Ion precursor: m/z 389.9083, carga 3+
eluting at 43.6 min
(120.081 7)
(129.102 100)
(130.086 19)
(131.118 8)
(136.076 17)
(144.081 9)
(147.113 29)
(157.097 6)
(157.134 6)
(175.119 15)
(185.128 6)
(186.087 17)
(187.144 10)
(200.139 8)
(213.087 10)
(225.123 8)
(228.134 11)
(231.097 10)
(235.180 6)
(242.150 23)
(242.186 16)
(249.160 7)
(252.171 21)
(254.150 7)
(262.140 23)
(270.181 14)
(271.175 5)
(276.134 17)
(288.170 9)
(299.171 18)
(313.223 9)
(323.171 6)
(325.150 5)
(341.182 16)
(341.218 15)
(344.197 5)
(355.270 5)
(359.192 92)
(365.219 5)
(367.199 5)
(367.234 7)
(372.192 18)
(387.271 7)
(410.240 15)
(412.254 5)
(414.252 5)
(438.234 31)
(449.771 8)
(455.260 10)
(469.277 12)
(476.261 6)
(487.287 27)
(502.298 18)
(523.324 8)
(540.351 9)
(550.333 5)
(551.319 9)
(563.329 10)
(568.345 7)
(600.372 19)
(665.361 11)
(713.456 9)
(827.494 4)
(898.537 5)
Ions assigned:
  147.113 y1
  262.140 y2
  359.192 y3
  487.287 y4
  600.372 y5
  713.456 y6
  827.494 y7
  414.252 y7²⁺
  898.537 y8
  449.771 y8²⁺
  129.102 y1-H2O
  130.086 y1-NH3
  341.182 y3-H2O
  469.277 y4-H2O
  299.171 internal LAN
  341.218 internal NIL
  355.270 internal ILK
  412.254 internal LANI
Top hit: RLANILKPN(+0.98)K
Estimated probability: 90%
Monoisotopic mass: 1166.7135 Da | Mass error: -9.0 ppm | Bond coverage: 8 of 9

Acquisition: The origin of the sample is Homo sapiens. Recorded for this sample: clinical group: histologically normal; time: fetal; material: gut; extract: basic reversed-phase peptide fractionation; method: basic reversed-phase fractionation, LTQ Orbitrap Elite; fraction: 21. Frag. method: HCD.